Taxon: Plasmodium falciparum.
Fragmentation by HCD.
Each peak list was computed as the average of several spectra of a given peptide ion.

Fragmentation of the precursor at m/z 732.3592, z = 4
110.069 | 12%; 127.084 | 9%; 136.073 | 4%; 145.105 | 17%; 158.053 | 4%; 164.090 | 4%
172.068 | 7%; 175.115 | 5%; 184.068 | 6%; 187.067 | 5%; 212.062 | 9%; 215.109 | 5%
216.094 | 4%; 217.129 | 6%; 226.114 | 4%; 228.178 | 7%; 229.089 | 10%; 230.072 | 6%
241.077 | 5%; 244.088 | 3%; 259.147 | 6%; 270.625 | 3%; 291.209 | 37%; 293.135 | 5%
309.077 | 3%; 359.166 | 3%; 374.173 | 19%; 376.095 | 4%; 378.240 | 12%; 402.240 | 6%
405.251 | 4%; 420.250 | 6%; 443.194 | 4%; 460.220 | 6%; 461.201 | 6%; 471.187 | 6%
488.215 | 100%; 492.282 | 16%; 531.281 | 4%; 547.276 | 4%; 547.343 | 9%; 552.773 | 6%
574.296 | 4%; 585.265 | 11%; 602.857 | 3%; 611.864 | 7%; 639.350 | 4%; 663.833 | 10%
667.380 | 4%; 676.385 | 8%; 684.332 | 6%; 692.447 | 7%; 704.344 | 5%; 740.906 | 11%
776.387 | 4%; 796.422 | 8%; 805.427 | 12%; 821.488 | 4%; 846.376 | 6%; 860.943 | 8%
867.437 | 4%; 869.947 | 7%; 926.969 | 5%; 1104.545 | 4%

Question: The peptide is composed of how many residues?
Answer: Number of residues: 19.

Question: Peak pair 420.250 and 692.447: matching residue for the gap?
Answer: The distance between the peaks is 272.197, which fits the residue mass of lysine (K) with an iTRAQ 4-plex tag, 272.197.

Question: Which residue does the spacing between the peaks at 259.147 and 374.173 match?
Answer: It works out to 115.026, which fits aspartate (D) (residue mass 115.027).

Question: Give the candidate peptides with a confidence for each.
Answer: [+144.1021]-NDNPFNNNNEEEEEK[+144.1021]EK[+144.1021]EK[+144.1021]
Posterior probability: 0.99
Lower-ranked matches: none

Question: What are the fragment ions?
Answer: whole tag = 145.105; internal NE-CO = 216.094; internal NN = 229.089; internal DN = 230.072; internal NE = 244.088; b(1) = 259.147; y(1) = 291.209; internal NPF = 359.166; b(2) = 374.173; y(2)-H2O = 402.240; y(2) = 420.250; a(3) = 460.220; b(3)-NH3 = 471.187; b(3) = 488.215; internal EEK[+144.1021] = 531.281; y(5)++ = 547.343; b(4) = 585.265; y(6)-H2O++ = 602.857; y(6)++ = 611.864; y(7)-H2O++ = 667.380; y(7)++ = 676.385; y(3) = 692.447; y(8)++ = 740.906; y(9)-H2O++ = 796.422; y(9)++ = 805.427; y(4) = 821.488; b(6) = 846.376; y(10)-H2O++ = 860.943; y(10)++ = 869.947; y(11)++ = 926.969

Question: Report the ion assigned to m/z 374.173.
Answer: m/z 374.173 represents b(2), namely the first 2 residues (ND), charge 1+.